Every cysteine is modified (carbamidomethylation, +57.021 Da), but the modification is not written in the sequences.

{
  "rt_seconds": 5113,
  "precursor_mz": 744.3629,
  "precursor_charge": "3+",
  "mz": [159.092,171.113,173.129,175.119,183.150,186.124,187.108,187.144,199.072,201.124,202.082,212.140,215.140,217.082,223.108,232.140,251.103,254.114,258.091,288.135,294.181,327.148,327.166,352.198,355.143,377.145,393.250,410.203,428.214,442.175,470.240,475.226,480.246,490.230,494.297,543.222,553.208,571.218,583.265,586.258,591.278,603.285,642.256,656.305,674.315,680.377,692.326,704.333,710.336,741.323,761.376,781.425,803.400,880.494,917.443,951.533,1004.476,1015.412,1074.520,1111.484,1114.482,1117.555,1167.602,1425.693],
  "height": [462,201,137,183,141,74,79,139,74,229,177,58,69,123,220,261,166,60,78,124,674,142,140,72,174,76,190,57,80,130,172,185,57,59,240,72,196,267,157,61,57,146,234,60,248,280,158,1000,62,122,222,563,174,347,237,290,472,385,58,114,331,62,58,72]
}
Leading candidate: YSGSLTTPPCSEAVTWTVFK
Assignment confidence: almost certain
Mods: only the fixed ones; Molecular formula: C101H151N23O32S; Precursor error: +2.4 ppm; Explained intensity: 59%; Order taken from the database: Y1-S2, G3-T7, P8-C10, S11-E12, F19-K20
Marked peaks: 159.092 imm W; 171.113 internal AV; 173.129 internal SL-CO; 187.144 internal LT-CO; 199.072 internal SE-H2O; 201.124 internal SL; 215.140 internal LT; 217.082 internal SE; 223.108 a2+; 251.103 b2+; 258.091 internal PC; 288.135 internal TW; 294.181 y2+; 355.143 internal PPC; 377.145 b4-H2O+; 393.250 y3+; 442.175 internal PPCS; 490.230 b5-H2O+; 494.297 y4+; 571.218 internal PPCSE; 591.278 b6-H2O+; 642.256 internal PPCSEA; 680.377 y5+; 692.326 b7-H2O+; 704.333 y12-NH3++; 710.336 b7+; 761.376 y13++; 781.425 y6+; 880.494 y7+; 951.533 y8+; 1167.602 y10+

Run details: Digest: trypsin. MS/MS acquired on Q Exactive.